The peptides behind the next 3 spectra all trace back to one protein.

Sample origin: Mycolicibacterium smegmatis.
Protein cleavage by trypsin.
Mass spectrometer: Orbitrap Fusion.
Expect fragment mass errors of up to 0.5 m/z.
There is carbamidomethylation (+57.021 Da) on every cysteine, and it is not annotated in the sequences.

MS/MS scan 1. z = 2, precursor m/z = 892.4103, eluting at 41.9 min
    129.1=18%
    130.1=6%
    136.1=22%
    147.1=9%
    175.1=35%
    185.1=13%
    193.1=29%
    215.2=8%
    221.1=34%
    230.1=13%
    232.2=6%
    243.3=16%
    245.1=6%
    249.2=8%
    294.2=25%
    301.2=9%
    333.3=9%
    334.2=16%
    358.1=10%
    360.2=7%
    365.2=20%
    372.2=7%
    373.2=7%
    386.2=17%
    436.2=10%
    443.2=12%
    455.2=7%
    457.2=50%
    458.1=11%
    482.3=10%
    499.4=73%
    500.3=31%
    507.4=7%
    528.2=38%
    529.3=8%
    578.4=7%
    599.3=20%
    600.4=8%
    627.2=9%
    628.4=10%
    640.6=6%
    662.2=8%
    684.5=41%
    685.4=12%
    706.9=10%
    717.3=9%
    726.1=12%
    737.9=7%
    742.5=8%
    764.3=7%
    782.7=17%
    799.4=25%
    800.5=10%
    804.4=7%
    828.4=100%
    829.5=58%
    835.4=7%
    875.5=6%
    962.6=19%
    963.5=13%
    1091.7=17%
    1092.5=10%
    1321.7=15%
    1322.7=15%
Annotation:
136.1,imm Y
175.1,y(1)
193.1,a(2)
221.1,b(2)
334.2,b(3)
499.4,y(4)
500.3,y(4) M+1
578.4,b(5)
684.5,y(6)
685.4,y(6) M+1
726.1,y(12)++
782.7,y(13)++
799.4,y(7)
800.5,y(7) M+1
804.4,b(7)-H2O
962.6,y(8)
963.5,y(8) M+1
1091.7,y(9)
1092.5,y(9) M+1
1321.7,y(11)
1322.7,y(11) M+1
Proposed peptide: GYLEDDEYDGKPNLR, confident

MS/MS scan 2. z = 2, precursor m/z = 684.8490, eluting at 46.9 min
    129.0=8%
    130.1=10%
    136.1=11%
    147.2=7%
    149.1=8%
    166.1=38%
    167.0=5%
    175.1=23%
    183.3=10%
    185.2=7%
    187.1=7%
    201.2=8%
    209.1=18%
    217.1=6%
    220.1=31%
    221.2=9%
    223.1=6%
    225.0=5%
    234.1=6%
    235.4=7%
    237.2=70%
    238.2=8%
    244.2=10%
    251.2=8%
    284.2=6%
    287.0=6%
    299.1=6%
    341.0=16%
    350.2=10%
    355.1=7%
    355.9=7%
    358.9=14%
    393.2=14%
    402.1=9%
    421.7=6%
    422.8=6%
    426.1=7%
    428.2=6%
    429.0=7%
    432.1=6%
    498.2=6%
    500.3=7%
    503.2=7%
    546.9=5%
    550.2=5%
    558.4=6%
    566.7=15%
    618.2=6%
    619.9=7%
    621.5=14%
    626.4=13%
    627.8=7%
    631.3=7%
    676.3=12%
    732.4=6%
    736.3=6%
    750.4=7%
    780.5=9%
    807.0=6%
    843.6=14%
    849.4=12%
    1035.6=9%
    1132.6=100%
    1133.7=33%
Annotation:
175.1,y(1)
209.1,a(2)
237.2,b(2)
393.2,y(3)
566.7,y(10)++
621.5,y(5)
626.4,y(11)-H2O++
732.4,y(6)-H2O
750.4,y(6)
843.6,b(8)-H2O
849.4,y(7)
1035.6,y(9)
1132.6,y(10)
1133.7,y(10) M+1
Proposed peptide: VHPGEVELDFAR, confident

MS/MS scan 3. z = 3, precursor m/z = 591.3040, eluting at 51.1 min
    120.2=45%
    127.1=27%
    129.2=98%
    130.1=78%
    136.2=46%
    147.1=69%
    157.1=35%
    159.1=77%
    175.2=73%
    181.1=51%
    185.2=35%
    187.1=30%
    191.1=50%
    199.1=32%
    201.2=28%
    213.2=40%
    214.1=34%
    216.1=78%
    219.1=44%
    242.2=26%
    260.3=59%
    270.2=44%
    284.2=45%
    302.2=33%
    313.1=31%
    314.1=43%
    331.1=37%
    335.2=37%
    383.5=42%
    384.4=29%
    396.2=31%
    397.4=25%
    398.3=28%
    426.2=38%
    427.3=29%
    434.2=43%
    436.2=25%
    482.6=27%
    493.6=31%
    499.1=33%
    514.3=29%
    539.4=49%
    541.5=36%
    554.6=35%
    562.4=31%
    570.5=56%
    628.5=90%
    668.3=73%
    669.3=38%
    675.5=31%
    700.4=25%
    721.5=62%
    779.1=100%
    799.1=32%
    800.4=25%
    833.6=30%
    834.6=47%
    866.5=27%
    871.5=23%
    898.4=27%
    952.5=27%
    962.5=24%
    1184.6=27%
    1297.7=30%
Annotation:
129.2,y(1)-H2O
147.1,y(1)
159.1,imm W
187.1,y(3)++
216.1,b(2)
242.2,y(2)-H2O
260.3,y(2)
331.1,b(3)
436.2,y(8)++
514.3,y(9)++
562.4,y(14)+++
628.5,y(11)++
700.4,b(12)++
721.5,y(12)++
779.1,y(13)++
871.5,y(8)
Proposed peptide: SQDWVERPDGTQILK, confident

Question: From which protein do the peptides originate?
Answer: DUF3109 family protein (MSMEG_0938, A0QR03).

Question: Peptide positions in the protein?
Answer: VHPGEVELDFAR (4-15), GYLEDDEYDGKPNLR (101-115), SQDWVERPDGTQILK (166-180).

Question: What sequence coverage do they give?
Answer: 42 of 266 amino acid residues (16%).